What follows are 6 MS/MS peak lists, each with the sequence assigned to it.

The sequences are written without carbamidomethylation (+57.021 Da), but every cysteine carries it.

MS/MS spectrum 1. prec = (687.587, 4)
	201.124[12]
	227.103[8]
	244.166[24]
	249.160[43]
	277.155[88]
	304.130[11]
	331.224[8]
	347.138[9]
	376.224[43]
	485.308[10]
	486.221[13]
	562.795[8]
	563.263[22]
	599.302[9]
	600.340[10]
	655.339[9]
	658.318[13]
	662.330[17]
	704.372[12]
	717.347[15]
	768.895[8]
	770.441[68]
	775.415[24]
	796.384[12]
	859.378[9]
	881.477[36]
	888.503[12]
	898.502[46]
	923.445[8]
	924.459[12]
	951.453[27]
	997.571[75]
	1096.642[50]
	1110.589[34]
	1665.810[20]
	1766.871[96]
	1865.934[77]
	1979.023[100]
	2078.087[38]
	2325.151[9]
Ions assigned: y2 = 331.22, y12^2+ = 704.37, y13^2+ = 768.90, y14 = 1665.81, y15 = 1766.87, y16 = 1865.93, y17 = 1979.02, y18 = 2078.09, y20 = 2325.15, y16-H2O^2+ = 924.46, b3-H2O = 304.13, int. SCV = 347.14
Leading candidate: SSFTSCVLVTEEHDTAIVVEPDRR 0.90
From protein: Fructose-1,6-bisphosphatase 1a isoform X1 (fbp1a, A0AC58JHQ4)
Order taken from the database: S1-T4, S5-C6, H13-D22

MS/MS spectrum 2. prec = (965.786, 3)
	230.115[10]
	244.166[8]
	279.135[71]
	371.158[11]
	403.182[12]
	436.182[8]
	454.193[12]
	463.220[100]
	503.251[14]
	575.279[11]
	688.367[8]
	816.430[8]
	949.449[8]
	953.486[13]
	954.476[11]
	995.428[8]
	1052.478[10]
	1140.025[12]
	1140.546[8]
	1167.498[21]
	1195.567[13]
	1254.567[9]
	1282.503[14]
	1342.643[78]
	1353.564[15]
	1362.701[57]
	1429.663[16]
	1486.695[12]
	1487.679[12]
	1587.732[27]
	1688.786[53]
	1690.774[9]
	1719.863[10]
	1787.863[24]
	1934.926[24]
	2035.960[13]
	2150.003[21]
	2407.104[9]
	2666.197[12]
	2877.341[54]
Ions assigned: y5 = 575.28, y6 = 688.37, y7 = 816.43, y8 = 953.49, y11 = 1342.64, y12 = 1429.66, y13 = 1486.70, y14 = 1587.73, y15 = 1688.79, y16 = 1787.86, y17 = 1934.93, y18 = 2035.96, y19 = 2150.00, y20^2+ = 1140.03, y21 = 2407.10, y22^2+ = 1254.57, y24 = 2666.20, b2 = 230.12, y5-H2O^2+ = 279.14, y21-NH3^2+ = 1195.57, b4-NH3 = 371.16
Leading candidate: QTGTTQENTFVTTGSPYEHQLAEAER 0.99
From protein: Small glutamine-rich tetratricopeptide repeat-containing protein alpha isoform X1 (sgta, A0AC58GPI6)
Order taken from the database: Q1-T2, G3-T4, P16-E18, A22-R26

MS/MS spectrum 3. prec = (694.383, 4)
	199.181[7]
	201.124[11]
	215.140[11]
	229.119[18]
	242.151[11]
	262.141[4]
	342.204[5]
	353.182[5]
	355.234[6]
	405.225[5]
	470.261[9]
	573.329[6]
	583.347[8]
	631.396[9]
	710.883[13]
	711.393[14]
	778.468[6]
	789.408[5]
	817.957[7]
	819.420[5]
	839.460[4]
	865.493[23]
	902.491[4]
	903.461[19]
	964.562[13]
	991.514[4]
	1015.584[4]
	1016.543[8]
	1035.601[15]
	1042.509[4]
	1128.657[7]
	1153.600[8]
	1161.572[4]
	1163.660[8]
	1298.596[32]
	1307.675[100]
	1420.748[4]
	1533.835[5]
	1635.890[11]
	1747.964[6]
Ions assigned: y2 = 262.14, y7 = 903.46, y8 = 1016.54, y9 = 1153.60, y11 = 1307.68, y12 = 1420.75, y12^2+ = 710.88, y13 = 1533.84, y14^2+ = 817.96, y15 = 1747.96, b2 = 229.12, b3 = 342.20, b4 = 470.26, b5 = 583.35, b6 = 711.39, b7 = 839.46, y15-H2O^2+ = 865.49, a2 = 201.12, int. TI = 215.14, int. IQ = 242.15, int. IQL = 355.23, int. LPGH = 405.23
Leading candidate: VEIQLQQSTITLLPGHIWEVQVDK 0.99
From protein: IgGFc-binding protein (si:dkey-65b12.6, A0A8M6YYG1)
Order taken from the database: V1-E2, S8-T9, P14-G15, W18-V22, D23-K24

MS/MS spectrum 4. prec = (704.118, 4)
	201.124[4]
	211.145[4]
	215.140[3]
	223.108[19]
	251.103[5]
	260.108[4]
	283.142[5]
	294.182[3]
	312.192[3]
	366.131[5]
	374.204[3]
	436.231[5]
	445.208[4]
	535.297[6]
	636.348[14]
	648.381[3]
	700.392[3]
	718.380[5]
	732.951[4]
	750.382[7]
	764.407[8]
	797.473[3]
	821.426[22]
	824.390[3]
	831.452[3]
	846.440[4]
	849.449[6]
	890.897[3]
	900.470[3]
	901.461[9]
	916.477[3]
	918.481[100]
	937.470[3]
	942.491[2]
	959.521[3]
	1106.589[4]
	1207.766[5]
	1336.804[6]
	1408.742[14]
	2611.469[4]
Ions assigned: y3 = 436.23, y4 = 535.30, y5 = 636.35, y6 = 764.41, y7 = 821.43, y8 = 918.48, b2 = 251.10, b3 = 366.13, b7 = 824.39, b8 = 937.47, y8-H2O = 900.47, y8-NH3 = 901.46, a2 = 223.11, int. TV = 201.12, int. PL = 211.15, int. LT = 215.14, int. PGQ = 283.14, int. PLT-H2O = 294.18, int. PLT = 312.19
Leading candidate: SYDPLTFIQTDKPIYIPGQTVNFR 0.90
From protein: Alpha-2-macroglobulin (a2m2h, A0A8M1QLT2)
Order taken from the database: S1-Y2, P4-F7, Q9-I16, N22-R24

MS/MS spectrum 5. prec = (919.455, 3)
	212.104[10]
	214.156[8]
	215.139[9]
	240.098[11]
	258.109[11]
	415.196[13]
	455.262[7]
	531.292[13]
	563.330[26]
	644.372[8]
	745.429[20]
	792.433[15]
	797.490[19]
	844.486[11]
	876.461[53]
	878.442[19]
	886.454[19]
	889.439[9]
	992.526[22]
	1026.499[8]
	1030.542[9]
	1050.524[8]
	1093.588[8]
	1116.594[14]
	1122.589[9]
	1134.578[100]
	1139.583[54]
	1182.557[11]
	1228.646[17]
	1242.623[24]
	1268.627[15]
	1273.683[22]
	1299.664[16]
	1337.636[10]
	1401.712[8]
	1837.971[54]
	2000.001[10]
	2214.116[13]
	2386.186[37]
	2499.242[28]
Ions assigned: y7 = 792.43, y9 = 992.53, y10 = 1139.58, y12 = 1401.71, y15^2+ = 886.45, y17 = 2000.00, y19 = 2214.12, y21 = 2386.19, y22 = 2499.24, b2 = 258.11, b2-H2O = 240.10, b12-H2O = 1337.64
Leading candidate: EQLGDDVIDRVDYVFAENGLVAYR 0.90
From protein: Phosphomannomutase (pmm2, Q7ZTZ3)
Order taken from the database: E1-Q2, G4-D5, D6-V7, I8-D9, R10-D12, Y13-V14, A16-E17, N18-R24

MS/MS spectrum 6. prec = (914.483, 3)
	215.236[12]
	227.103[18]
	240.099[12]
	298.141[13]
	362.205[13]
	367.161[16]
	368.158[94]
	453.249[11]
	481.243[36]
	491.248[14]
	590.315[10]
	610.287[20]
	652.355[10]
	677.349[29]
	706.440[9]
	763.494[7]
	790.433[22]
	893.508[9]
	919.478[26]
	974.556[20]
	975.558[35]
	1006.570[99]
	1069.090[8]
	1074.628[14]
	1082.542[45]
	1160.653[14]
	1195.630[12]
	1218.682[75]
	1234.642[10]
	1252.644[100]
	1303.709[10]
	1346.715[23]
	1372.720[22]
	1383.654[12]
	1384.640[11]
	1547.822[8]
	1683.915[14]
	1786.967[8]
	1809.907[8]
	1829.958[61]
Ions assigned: y3 = 362.21, y4 = 491.25, y5 = 590.32, y6 = 677.35, y7 = 790.43, y8 = 919.48, y9 = 1082.54, y10 = 1195.63, y11 = 1252.64, b9 = 1006.57, b12 = 1303.71, b12^2+ = 652.36, y11-H2O = 1234.64, b13-H2O = 1372.72, int. PE = 227.10, int. PEA = 298.14
Leading candidate: ILQLSHSLNPEASVGLYELSVETNK 0.90
From protein: Alpha-2-macroglobulin-like protein 1 isoform X1 (a2m2b, A0A8N7T6S1)
Order taken from the database: I1-N9, P10-A12, S13-V14, T23-K25

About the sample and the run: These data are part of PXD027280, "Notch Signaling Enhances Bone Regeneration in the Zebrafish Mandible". Material from Danio rerio was analysed. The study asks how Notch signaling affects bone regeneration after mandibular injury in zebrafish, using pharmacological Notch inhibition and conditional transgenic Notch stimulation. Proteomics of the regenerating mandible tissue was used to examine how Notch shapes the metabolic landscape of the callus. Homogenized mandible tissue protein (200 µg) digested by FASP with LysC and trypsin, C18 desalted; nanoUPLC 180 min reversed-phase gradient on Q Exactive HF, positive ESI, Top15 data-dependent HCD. Proteins were proteolysed with trypsin. Instrument used: Q Exactive HF. The software merged each recognised isotope cluster into one peak at charge 1.